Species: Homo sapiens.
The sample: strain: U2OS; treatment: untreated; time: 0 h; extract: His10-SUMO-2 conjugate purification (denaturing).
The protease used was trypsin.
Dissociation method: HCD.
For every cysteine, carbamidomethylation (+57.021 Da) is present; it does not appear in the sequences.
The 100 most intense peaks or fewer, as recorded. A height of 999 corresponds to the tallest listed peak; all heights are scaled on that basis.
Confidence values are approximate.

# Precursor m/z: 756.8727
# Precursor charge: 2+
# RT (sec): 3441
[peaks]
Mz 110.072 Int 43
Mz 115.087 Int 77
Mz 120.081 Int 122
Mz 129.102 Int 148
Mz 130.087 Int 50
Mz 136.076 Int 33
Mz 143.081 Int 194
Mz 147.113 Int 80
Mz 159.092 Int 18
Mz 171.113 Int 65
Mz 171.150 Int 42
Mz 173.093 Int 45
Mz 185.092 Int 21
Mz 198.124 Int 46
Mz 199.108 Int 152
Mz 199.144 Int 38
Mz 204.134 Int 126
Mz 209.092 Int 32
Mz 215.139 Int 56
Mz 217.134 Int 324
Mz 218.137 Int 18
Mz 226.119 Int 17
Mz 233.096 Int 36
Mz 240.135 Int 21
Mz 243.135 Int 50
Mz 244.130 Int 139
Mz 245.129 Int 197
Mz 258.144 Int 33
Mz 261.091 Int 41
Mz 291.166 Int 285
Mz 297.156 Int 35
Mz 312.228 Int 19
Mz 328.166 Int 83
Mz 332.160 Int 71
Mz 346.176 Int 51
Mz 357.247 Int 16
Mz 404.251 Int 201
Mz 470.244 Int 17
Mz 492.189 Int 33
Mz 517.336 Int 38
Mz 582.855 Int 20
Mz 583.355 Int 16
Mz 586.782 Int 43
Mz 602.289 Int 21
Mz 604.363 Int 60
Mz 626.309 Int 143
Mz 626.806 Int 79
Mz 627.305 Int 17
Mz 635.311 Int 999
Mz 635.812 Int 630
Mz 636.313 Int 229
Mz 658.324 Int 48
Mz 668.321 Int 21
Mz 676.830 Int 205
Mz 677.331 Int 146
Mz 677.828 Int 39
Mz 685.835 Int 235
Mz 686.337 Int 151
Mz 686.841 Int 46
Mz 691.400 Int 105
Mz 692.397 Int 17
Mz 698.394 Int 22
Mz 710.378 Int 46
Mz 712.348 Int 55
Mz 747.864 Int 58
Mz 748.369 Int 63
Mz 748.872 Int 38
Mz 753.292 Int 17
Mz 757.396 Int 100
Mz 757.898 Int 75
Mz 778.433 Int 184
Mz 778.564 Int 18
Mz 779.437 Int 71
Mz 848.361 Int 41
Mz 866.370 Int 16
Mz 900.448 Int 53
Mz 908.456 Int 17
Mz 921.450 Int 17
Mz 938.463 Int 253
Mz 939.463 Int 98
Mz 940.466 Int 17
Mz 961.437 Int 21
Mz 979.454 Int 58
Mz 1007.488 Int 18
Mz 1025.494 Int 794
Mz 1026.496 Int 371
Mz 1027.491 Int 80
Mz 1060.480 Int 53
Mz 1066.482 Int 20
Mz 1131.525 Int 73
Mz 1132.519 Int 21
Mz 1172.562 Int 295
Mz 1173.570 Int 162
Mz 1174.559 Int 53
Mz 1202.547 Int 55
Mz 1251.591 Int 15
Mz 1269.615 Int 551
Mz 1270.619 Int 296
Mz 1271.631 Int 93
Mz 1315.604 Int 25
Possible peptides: {"AATPFSCSSSILSGK": "99%"}
Modifications: only the fixed ones; Theoretical neutral mass: 1511.7290 Da; Cleavages seen: 13 of 14; Protein: Zinc finger protein 518A (ZNF518A, Q6AHZ1); Residues: 510-524; Organism: Homo sapiens; Residues whose order the peaks leave open: none
Peaks accounted for: 115.087 = a2; 120.081 = F immonium; 129.102 = y1-H2O; 130.087 = y1-NH3; 143.081 = b2; 147.113 = y1; 171.113 = internal TP-CO; 173.093 = internal AT; 199.108 = internal TP; 204.134 = y2; 217.134 = internal PF-CO; 218.137 = internal PF-CO iso1; 226.119 = b3-H2O; 240.135 = internal LSG-H2O; 244.130 = b3; 245.129 = internal PF; 258.144 = internal LSG; 291.166 = y3; 328.166 = internal TPF-H2O; 332.160 = internal PFS; 346.176 = internal TPF; 404.251 = y4; 470.244 = b5-H2O; 492.189 = internal PFSC; 517.336 = y5; 586.782 = y11^2+; 604.363 = y6; 626.309 = y12-H2O^2+; 626.806 = y12-H2O^2+ iso1; 627.305 = y12-H2O^2+ iso2; 635.311 = y12^2+; 635.812 = y12^2+ iso1; 636.313 = y12^2+ iso2; 676.830 = y13-H2O^2+; 677.331 = y13-H2O^2+ iso1; 677.828 = y13-H2O^2+ iso2; 685.835 = y13^2+; 686.337 = y13^2+ iso1; 686.841 = y13^2+ iso2; 691.400 = y7; 712.348 = y14-H2O^2+; 747.864 = prec-H2O^2+; 748.369 = prec-H2O^2+ iso1; 748.872 = prec-H2O^2+ iso2; 778.433 = y8; 779.437 = y8 iso1; 938.463 = y9; 939.463 = y9 iso1; 940.466 = y9 iso2; 1007.488 = y10-H2O; 1025.494 = y10; 1026.496 = y10 iso1; 1027.491 = y10 iso2; 1172.562 = y11; 1173.570 = y11 iso1; 1269.615 = y12; 1270.619 = y12 iso1; 1271.631 = y12 iso2